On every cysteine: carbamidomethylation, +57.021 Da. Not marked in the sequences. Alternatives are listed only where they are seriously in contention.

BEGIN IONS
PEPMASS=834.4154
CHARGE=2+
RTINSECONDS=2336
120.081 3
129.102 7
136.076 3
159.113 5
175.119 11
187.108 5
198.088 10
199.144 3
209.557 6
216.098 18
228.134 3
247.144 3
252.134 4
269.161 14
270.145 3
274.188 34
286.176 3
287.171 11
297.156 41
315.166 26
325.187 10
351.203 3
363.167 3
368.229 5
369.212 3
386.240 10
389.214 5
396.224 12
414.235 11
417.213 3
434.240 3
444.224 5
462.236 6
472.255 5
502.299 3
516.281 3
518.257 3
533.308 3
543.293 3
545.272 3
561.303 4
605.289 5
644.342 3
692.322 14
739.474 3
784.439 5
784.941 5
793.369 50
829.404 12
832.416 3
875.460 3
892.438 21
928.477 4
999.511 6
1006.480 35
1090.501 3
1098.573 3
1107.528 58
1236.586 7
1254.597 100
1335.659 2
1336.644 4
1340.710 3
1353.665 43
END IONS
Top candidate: GASVVFTNVTSSEDVR
Conf.: 0.99
Other possibilities: nothing close
Theoretical neutral mass: 1666.8162 Da
Precursor error: +0.0 ppm
Matched intensity: 82%
Cleavages seen: 13 of 15
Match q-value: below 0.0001
Protein: 3-Hydroxyisobutyrate dehydrogenase (H16_A3004, Q0K7E1)
Order not shown by the fragments: G1-S3
Identified fragments: 175.119 [y1], 274.188 [y2], 389.214 [y3], 518.257 [y4], 605.289 [y5], 692.322 [y6], 793.369 [y7], 892.438 [y8], 1006.480 [y9], 1107.528 [y10], 1254.597 [y11], 1353.665 [y12], 216.098 [b3], 315.166 [b4], 414.235 [b5], 561.303 [b6], 875.460 [b9], 1090.501 [y10-NH3], 1236.586 [y11-H2O], 1335.659 [y12-H2O], 1336.644 [y12-NH3], 198.088 [b3-H2O], 297.156 [b4-H2O], 396.224 [b5-H2O], 543.293 [b6-H2O], 644.342 [b7-H2O], 287.171 [a4], 386.240 [a5], 533.308 [a6], 159.113 [internal-SV-CO], 187.108 [internal-SV], 199.144 [internal-VV], 247.144 [internal-VF], 286.176 [internal-SVV], 363.167 [internal-FTN], 462.236 [internal-VFTN], 120.081 [F immonium]

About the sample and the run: The origin of the sample is Cupriavidus necator H16. Sample details: strain: H16 (DSM 428); genome: GCA_000009285.2; material: whole cells; setting: chemostat steady state; medium: minimal medium, ammonium limitation (fructose carbon source); dilution rate: 0.25 per hour. Digested with trypsin. Which instrument and fragmentation? Q Exactive HF and HCD.